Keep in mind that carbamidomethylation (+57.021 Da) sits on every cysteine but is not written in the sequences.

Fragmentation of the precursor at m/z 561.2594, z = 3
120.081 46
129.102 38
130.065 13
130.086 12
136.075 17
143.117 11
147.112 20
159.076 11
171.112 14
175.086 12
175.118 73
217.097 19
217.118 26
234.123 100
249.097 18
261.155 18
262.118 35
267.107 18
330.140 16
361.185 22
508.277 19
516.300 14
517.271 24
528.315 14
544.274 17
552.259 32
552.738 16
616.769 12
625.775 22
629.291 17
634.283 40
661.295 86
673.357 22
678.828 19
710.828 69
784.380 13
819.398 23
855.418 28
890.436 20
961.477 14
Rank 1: NFVAECAAGKPEM(+15.99)NK
Confidence in the match: secure, 99%
Other possibilities: none in contention
Modifications: oxidation on M13
Chemical formula: C70H112N20O24S2
Calculated monoisotopic mass: 1680.7600 Da
Precursor error: -2.1 ppm
Bonds covered: 9 of 14
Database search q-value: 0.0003
Observed mass: 1680.756 Da
Peak identities: immonium F = 120.081, y1-H2O = 129.102, y1-NH3 = 130.086, VA-CO internal = 143.117, y1 = 147.112, VA internal = 171.112, a2 = 234.123, y2 = 261.155, b2 = 262.118, b3 = 361.185, y10-NH3++ = 552.738, y11-H2O++ = 616.769, y11++ = 625.775, y12-CH4SO++ = 629.291, y5 = 634.283, y12++ = 661.295, y13-CH4SO++ = 678.828, y13++ = 710.828, y7 = 819.398, y8 = 890.436, y9 = 961.477

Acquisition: Sample conditions: organism: Synechococcus; treatment: cyanophage infection. Digest: trypsin. Data were collected with HCD fragmentation on Q Exactive.